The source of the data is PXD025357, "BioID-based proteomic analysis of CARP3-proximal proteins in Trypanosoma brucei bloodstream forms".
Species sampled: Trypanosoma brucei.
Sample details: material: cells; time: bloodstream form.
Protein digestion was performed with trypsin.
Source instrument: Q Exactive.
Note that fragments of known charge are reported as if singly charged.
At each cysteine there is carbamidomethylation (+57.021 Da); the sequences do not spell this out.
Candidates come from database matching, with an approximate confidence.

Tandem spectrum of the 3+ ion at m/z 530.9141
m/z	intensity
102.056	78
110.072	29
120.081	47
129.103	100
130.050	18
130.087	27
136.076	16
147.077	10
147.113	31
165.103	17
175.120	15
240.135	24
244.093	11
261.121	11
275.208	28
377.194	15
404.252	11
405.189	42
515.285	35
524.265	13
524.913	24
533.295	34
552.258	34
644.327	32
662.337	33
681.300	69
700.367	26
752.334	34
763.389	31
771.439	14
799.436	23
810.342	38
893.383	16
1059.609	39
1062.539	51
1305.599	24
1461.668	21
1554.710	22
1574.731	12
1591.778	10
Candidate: EGVHFEETEEEKK
ID confidence: 0.99
Modified residues: none
Monoisotopic mass: 1589.7209 Da
Intensity explained: 64%
Cleavages seen: 7 of 12
Measured neutral mass: 1589.720 Da
Residues the ladder does not order: E1-V3, H4-E7
Ions assigned:
mz,ion
147.11,y1 +K
275.21,y2 +K
404.25,y3 +E
533.30,y4 +E
662.34,y5 +E
763.39,y6 +T
1305.60,y10
129.10,y1-H2O
130.09,y1-NH3
515.29,y4-H2O
644.33,y5-H2O
405.19,b4-H2O
552.26,b5-H2O
681.30,b6-H2O
810.34,b7-H2O
102.06,a1
524.91,parent-H2O^3
110.07,imm(H)
120.08,imm(F)